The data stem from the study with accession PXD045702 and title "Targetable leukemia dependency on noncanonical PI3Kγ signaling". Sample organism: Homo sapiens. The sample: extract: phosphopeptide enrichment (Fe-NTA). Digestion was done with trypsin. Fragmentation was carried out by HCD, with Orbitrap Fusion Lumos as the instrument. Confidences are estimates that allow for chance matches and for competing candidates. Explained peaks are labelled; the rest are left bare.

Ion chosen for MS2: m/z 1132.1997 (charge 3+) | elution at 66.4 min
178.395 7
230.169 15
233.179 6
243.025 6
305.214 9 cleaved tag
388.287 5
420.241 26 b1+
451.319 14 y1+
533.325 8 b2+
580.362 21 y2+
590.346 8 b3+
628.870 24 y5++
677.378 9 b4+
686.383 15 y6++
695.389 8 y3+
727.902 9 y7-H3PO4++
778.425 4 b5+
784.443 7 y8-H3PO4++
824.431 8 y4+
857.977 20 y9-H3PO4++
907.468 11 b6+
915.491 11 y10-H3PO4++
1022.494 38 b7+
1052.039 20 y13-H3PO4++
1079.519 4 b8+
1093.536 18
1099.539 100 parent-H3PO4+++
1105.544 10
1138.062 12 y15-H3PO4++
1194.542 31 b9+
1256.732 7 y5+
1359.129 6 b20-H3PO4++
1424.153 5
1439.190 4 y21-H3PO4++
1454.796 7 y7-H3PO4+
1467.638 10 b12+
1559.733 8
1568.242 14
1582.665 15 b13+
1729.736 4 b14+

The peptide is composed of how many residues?
Length: 22 residues.

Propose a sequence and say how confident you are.
#1 (tmtpro)-DLGSTEDGDGTDDFLT(ph)DK(tmtpro)EDEK(tmtpro) (99%)